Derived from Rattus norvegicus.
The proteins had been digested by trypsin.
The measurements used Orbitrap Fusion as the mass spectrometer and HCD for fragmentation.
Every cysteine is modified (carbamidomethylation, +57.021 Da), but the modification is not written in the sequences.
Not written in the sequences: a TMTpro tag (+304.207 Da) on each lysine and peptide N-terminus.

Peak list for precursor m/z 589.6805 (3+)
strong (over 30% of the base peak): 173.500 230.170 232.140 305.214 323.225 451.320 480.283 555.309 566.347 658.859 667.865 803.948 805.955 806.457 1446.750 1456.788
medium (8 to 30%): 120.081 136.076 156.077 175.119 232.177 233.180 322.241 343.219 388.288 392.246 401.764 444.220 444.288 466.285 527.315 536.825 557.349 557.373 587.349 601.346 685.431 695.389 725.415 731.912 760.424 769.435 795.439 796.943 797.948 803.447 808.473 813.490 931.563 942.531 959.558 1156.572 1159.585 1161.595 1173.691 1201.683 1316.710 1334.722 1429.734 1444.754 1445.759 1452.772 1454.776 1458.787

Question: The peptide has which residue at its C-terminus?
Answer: K = lysine.

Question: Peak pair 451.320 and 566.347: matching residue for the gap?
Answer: Gap 115.027: aspartate (D), residue mass 115.027.

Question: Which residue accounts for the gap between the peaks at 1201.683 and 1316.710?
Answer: Gap: 115.027 | Match: aspartate (D) | Residue mass: 115.027

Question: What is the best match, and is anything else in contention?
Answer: RLQQELEDK
Probability: 98%

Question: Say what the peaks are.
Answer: {"intact tag": 305.214, "b3-NH3++": 343.219, "y1": 451.320, "b5++": 480.283, "b6++": 536.825, "b2-NH3": 557.373, "y2": 566.347, "b7++": 601.346, "b8++": 658.859, "b3-NH3": 685.431, "y3": 695.389, "y4": 808.473, "b4-NH3": 813.490, "a5": 931.563, "b5-NH3": 942.531, "b5": 959.558, "a7": 1173.691, "b7": 1201.683, "b8": 1316.710}

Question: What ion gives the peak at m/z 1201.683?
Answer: m/z 1201.683 is b7: the first 7 residues (RLQQELE), charge 1+.

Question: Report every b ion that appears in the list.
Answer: b5, b6, b7 and b8.

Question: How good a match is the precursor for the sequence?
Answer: Expected m/z 589.6801; deviation +0.8 ppm.

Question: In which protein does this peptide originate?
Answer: Unconventional myosin-XVIIIa (Myo18a, D3ZFD0), residues 1378 to 1386.